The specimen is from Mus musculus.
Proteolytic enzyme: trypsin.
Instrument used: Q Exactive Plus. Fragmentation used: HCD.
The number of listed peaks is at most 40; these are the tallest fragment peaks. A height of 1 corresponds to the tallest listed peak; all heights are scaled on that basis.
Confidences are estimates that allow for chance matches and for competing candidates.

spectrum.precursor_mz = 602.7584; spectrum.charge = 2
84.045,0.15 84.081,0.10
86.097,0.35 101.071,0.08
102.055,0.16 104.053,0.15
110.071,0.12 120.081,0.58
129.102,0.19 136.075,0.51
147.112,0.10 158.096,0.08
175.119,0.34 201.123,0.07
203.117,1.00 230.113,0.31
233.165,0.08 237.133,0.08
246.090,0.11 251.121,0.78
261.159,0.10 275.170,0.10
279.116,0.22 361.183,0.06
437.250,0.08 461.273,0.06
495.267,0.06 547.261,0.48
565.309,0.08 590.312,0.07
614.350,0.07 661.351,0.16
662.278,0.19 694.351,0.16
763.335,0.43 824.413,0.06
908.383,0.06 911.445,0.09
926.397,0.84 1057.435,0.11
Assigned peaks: 175.119 (y(1)) | 361.183 (y(3)) | 547.261 (y(4)) | 763.335 (y(6)) | 926.397 (y(7)) | 1057.435 (y(8)) | 279.116 (b(2)) | 908.383 (y(7)-H2O) | 251.121 (a(2)) | 104.053 (immonium M) | 120.081 (immonium F) | 136.075 (immonium Y)
Best candidate: FMYTDWADR
P(correct): 0.99
Mods: none
Chemical formula: C55H73N13O16S
Monoisotopic mass: 1203.5019 Da
Error: +0.3 ppm
Matched intensity: 52%
Bonds covered: 6 of 8